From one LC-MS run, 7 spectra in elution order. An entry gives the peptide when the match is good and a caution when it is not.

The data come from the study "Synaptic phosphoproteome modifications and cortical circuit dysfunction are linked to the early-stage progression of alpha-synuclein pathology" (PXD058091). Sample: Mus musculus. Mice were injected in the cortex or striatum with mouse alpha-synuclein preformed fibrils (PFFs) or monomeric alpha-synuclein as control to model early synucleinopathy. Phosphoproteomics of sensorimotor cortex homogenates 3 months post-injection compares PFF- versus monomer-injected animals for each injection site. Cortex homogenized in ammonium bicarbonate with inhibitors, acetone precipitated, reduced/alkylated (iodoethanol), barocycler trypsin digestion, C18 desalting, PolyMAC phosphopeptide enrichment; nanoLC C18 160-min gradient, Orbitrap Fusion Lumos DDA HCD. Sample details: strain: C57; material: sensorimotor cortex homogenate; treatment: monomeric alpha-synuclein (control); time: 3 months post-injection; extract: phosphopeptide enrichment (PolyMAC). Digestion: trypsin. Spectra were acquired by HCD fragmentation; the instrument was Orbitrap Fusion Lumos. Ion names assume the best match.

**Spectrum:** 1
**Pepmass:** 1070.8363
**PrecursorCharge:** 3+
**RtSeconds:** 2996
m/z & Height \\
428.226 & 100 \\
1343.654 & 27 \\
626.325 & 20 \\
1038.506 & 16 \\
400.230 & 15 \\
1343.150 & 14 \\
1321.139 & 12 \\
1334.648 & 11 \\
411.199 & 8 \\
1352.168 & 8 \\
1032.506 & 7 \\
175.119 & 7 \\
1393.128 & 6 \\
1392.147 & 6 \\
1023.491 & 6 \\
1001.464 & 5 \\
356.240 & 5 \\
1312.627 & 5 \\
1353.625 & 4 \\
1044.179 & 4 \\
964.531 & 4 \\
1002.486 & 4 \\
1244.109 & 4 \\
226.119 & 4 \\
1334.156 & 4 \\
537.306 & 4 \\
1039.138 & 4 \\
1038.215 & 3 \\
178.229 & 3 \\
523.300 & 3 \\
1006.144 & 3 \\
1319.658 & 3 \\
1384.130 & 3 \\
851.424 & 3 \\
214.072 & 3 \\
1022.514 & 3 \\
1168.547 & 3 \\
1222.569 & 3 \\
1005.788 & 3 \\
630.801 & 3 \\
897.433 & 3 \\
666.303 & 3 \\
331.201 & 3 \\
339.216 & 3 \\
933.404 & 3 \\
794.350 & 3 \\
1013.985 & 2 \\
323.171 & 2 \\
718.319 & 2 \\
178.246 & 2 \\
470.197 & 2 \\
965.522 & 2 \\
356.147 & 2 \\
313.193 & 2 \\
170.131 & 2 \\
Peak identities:
| m/z | ion |
|---|---|
| 175.119 | y1 +R |
| 400.230 | y3 +PQ |
| 626.325 | y5 +PE |
| 718.319 | y12²⁺ |
| 1392.147 | y24²⁺ |
| 428.226 | b4 |
| 964.531 | b9 |
| 1319.658 | b12 +PEE |
| 897.433 | y16-H3PO4²⁺ |
| 1343.150 | y24-H3PO4²⁺ |
| 411.199 | b4-NH3 |
| 1244.109 | b23-H3PO4²⁺ |
| 226.119 | internal PQ |
| 323.171 | internal PPQ |
| 356.147 | internal PEE |
| 537.306 | internal PPQTL |
| 1343.654 | y24-H3PO4²⁺ isotope |
First choice: RVGDPPQTLPEEPMEVQGAERTS[Phospho]PEPQR
Confidence in the match: fairly confident, 85%
Alternative assignments: RVGDPPQTLPEEPMEVQGAERT[Phospho]SPEPQR (doubtful, 5%)
The peaks do not settle the modification site.

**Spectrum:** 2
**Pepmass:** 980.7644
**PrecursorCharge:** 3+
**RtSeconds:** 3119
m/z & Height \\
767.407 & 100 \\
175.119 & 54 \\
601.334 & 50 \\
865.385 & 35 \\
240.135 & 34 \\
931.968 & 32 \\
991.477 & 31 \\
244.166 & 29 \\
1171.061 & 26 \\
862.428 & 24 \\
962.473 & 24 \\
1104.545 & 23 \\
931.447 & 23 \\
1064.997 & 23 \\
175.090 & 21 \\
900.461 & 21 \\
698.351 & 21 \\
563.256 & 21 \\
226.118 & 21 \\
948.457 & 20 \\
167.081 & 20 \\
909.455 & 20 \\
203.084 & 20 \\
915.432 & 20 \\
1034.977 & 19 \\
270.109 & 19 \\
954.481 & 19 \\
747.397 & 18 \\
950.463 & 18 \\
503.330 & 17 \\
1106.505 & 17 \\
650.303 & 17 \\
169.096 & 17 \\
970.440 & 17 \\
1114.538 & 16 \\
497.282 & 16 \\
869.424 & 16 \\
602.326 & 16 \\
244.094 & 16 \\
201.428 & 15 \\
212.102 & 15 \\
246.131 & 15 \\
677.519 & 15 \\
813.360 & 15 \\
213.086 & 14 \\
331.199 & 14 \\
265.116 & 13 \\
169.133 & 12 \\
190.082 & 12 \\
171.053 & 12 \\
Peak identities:
| m/z | ion |
|---|---|
| 175.119 | y1 +R |
| 503.330 | y4 +TKV |
| 747.397 | y6 +ED |
| 862.428 | y7 +D |
| 991.477 | y8 +E |
| 1104.545 | y9 +I |
| 869.424 | y15²⁺ |
| 601.334 | y5-NH3 |
| 244.094 | b3-H3PO4 |
First choice: S[Phospho]SSSVQLMESSESTNTTIEDEDTKVR
Confidence in the match: doubtful, 10%
Alternative assignments: SSSS[Phospho]VQLMESSESTNTTIEDEDTKVR (doubtful, 10%); SSSSVQLMESSES[Phospho]TNTTIEDEDTKVR (doubtful, 10%); SSS[Phospho]SVQLMESSESTNTTIEDEDTKVR (doubtful, 10%)
The peaks do not settle the modification site.

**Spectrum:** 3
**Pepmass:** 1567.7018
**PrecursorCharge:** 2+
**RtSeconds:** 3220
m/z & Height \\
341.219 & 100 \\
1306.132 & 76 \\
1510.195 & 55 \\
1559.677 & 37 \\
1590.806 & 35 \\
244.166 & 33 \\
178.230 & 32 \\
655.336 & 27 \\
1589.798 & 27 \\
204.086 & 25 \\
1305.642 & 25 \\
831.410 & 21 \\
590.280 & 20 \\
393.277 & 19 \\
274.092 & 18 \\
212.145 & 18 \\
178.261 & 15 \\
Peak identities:
| m/z | ion |
|---|---|
| 244.166 | y2 +PK |
| 341.219 | y3 +P |
| 655.336 | y6 +NEA |
| 1589.798 | y14 |
| 1305.642 | y25²⁺ |
| 1590.806 | y14 isotope |
First choice: QNS[Phospho]DPTSEGPGPSPNPPSWVRPDNEAPPK
Confidence in the match: doubtful, 25%
Alternative assignments: QNSDPTSEGPGPS[Phospho]PNPPSWVRPDNEAPPK (doubtful, 20%); QNSDPTS[Phospho]EGPGPSPNPPSWVRPDNEAPPK (doubtful, 5%)
The peaks do not settle the modification site.

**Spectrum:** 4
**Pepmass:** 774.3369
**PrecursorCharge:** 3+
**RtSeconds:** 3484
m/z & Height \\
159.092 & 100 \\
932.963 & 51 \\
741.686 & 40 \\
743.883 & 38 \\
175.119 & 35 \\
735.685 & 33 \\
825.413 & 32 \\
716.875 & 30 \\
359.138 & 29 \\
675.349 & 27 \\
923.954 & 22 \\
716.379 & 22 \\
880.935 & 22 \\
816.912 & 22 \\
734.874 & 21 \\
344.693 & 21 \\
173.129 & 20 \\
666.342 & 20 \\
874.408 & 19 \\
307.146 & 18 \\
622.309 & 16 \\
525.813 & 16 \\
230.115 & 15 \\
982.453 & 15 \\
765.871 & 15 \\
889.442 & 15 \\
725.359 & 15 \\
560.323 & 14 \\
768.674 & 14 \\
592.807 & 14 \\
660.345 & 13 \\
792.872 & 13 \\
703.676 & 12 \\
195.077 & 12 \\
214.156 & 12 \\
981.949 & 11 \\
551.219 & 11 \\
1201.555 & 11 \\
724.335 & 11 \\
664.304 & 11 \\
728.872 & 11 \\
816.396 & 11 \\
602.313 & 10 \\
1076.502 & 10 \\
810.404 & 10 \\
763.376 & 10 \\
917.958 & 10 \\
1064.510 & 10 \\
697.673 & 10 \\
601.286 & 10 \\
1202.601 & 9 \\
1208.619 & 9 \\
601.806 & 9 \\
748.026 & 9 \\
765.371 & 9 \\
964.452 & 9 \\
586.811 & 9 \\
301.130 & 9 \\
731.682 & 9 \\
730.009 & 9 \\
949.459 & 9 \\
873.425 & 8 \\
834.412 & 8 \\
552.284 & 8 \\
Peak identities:
| m/z | ion |
|---|---|
| 175.119 | y1 +R |
| 344.693 | y5²⁺ |
| 724.335 | y12²⁺ |
| 792.872 | y13²⁺ +H |
| 874.408 | y14²⁺ +Y |
| 981.949 | y16²⁺ +SQ |
| 359.138 | b3 +DGW |
| 552.284 | y10-H3PO4²⁺ |
| 1202.601 | y11-H3PO4 |
| 601.806 | y11-H3PO4²⁺ |
| 675.349 | y12-H3PO4²⁺ |
| 743.883 | y13-H3PO4²⁺ |
| 825.413 | y14-H3PO4²⁺ |
| 889.442 | y15-H3PO4²⁺ |
| 932.963 | y16-H3PO4²⁺ |
| 741.686 | parent-H3PO4³⁺ |
| 768.674 | parent-NH3³⁺ |
| 301.130 | internal YH |
| 159.092 | imm W |
| 602.313 | y11-H3PO4²⁺ isotope |
| 982.453 | y16²⁺ isotope |
First choice: DGWSQYHFVAS[Phospho]SSTIERDR
Confidence in the match: doubtful, 30%
Alternative assignments: DGWSQYHFVASS[Phospho]STIERDR (doubtful, 25%); DGWSQYHFVASSS[Phospho]TIERDR (doubtful, 25%); DGWSQYHFVASSST[Phospho]IERDR (doubtful, 20%)
The peaks do not settle the modification site.

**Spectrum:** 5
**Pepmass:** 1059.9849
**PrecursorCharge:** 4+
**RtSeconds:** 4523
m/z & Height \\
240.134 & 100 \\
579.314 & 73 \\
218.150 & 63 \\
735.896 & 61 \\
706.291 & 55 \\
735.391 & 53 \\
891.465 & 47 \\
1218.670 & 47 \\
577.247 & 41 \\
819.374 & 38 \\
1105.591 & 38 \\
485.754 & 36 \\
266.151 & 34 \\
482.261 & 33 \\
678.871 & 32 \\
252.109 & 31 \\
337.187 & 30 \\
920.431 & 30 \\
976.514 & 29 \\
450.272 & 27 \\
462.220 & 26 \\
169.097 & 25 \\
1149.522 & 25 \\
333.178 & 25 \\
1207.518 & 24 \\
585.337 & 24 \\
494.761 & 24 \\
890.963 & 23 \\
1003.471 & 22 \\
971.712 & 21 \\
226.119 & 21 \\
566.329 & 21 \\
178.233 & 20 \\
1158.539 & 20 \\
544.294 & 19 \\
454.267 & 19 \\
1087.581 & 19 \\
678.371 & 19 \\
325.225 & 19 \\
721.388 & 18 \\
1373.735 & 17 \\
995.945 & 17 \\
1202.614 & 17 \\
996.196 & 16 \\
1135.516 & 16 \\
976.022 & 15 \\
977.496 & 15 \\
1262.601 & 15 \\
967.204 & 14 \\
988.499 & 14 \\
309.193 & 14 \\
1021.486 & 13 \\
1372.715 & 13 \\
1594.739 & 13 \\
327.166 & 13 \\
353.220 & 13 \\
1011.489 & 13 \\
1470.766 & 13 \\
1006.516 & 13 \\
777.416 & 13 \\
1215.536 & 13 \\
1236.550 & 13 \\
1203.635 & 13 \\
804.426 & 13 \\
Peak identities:
| m/z | ion |
|---|---|
| 218.150 | y2 +AK |
| 333.178 | y3 +D |
| 462.220 | y4 +E |
| 577.247 | y5 +D |
| 706.291 | y6 +E |
| 819.374 | y7 +I |
| 920.431 | y8 +T |
| 1135.516 | y10 +NT |
| 1236.550 | y11 +T |
| 1003.471 | y9-H2O |
| 1207.518 | y22-NH3²⁺ |
| 240.134 | b3-H3PO4 |
| 337.187 | b4-H3PO4 |
| 266.151 | internal PPA |
| 327.166 | internal PQT |
| 353.220 | internal PAAL |
| 450.272 | internal PPAAL |
| 482.261 | internal PAALE |
| 579.314 | internal PPAALE |
First choice: GS[Phospho]LPPAALEPQTTVIHNPVDGIKESS[Phospho]DSTNTTIEDEDAK
Confidence in the match: doubtful, 20%
Alternative assignments: GS[Phospho]LPPAALEPQTTVIHNPVDGIKES[Phospho]SDSTNTTIEDEDAK (doubtful, 20%); GS[Phospho]LPPAALEPQTT[Phospho]VIHNPVDGIKESSDSTNTTIEDEDAK (doubtful, 10%); GS[Phospho]LPPAALEPQTTVIHNPVDGIKESSDS[Phospho]TNTTIEDEDAK (doubtful, 10%)
The peaks do not settle the modification site.

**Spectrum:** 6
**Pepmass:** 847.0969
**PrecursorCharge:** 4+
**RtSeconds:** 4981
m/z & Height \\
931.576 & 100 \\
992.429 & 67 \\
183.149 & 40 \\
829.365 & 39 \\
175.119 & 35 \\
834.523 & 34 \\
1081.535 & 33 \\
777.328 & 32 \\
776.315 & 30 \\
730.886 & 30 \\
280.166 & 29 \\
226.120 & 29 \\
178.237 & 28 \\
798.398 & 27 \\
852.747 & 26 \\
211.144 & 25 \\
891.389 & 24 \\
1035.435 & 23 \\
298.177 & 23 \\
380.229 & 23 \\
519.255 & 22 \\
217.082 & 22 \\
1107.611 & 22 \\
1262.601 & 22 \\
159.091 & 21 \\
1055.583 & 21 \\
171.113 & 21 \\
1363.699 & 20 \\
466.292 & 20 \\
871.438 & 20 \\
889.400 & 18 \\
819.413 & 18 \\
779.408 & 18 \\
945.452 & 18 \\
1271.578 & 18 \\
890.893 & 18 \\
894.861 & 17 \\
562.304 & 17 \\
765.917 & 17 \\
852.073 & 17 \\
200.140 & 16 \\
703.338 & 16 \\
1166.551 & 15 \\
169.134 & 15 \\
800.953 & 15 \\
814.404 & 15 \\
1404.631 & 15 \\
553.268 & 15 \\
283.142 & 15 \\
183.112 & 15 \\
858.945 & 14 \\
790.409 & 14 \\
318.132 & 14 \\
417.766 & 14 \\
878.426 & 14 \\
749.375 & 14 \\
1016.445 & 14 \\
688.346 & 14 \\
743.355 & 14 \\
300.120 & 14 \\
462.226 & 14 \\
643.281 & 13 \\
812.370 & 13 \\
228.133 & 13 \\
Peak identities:
| m/z | ion |
|---|---|
| 462.226 | y6 |
| 519.255 | y7 +G |
| 891.389 | y13 |
| 1035.435 | y15 +GS |
| 643.281 | b5 |
| 829.365 | b6 +W |
| 992.429 | b7 +Y |
| 1271.578 | b10-H3PO4 |
| 159.091 | imm W |
First choice: HFTEQWYPVT[Phospho]LPTGS[Phospho]GGSGGMGSGGGGGSGGGSGGK
Confidence in the match: doubtful, 15%
Alternative assignments: HFTEQWYPVT[Phospho]LPTGSGGS[Phospho]GGMGSGGGGGSGGGSGGK (doubtful, 15%); HFTEQWYPVT[Phospho]LPT[Phospho]GSGGSGGMGSGGGGGSGGGSGGK (doubtful, 10%); HFTEQWYPVTLPTGS[Phospho]GGS[Phospho]GGMGSGGGGGSGGGSGGK (doubtful, 5%)
The peaks do not settle the modification site.

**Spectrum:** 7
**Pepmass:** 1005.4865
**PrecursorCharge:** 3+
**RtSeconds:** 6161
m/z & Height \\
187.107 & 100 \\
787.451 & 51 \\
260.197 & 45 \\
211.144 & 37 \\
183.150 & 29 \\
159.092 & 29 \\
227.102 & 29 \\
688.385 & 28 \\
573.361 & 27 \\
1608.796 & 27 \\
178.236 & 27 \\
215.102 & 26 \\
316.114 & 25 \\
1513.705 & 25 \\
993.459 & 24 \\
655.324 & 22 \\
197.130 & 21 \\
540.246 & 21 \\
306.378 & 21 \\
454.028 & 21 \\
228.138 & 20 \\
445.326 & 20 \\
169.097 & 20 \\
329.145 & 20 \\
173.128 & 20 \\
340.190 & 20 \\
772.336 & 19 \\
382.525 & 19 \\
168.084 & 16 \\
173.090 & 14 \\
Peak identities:
| m/z | ion |
|---|---|
| 260.197 | y2 +IK |
| 573.361 | y5 +EAI |
| 688.385 | y6 +D |
| 787.451 | y7 +V |
| 215.102 | b2 +DV |
| 329.145 | b3 +N |
| 187.107 | a2 |
| 316.114 | internal DEA |
First choice: DVNNFDQDFTREEPILT[Phospho]LVDEAIIK
Confidence in the match: tentative, 60%
Alternative assignments: DVNNFDQDFT[Phospho]REEPILTLVDEAIIK (doubtful, 30%)
The peaks do not settle the modification site.